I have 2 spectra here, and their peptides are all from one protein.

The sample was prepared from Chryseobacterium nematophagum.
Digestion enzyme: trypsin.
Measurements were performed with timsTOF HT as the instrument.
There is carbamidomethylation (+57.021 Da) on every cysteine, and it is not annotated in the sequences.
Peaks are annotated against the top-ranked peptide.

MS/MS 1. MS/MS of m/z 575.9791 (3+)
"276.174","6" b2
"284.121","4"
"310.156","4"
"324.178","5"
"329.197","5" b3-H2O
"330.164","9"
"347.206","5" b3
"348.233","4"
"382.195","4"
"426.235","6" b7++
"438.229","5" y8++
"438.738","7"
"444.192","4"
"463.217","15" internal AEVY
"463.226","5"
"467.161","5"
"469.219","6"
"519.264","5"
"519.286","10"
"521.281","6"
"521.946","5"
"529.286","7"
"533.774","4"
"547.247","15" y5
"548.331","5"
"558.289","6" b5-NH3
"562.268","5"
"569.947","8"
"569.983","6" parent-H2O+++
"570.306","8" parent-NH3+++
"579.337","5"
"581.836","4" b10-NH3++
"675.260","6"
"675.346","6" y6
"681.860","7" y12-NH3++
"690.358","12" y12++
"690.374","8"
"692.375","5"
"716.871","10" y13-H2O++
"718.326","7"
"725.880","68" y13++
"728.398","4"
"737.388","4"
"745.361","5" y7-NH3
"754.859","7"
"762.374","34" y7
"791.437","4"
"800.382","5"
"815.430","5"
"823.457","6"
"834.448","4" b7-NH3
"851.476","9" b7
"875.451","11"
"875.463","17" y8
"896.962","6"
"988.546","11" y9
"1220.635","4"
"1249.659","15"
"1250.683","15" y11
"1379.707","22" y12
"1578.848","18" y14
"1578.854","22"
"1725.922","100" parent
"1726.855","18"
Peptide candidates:
  FKAEVYILSKEEGGR, 99%

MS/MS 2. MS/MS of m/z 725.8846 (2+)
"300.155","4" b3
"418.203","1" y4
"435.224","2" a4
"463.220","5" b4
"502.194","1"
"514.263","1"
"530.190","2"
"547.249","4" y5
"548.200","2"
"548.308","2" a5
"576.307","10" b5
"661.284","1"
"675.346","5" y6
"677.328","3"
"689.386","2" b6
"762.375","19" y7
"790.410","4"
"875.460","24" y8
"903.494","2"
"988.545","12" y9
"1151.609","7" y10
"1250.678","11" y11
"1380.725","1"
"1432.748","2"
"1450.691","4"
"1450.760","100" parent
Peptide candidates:
  AEVYILSKEEGGR, 99%

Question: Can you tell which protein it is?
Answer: Elongation factor Tu (tuf, A0A3M7TJ53).

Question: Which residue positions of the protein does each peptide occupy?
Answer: FKAEVYILSKEEGGR (306-320), AEVYILSKEEGGR (308-320).

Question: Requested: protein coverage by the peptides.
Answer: Coverage: 15 of 395 residues, 4%.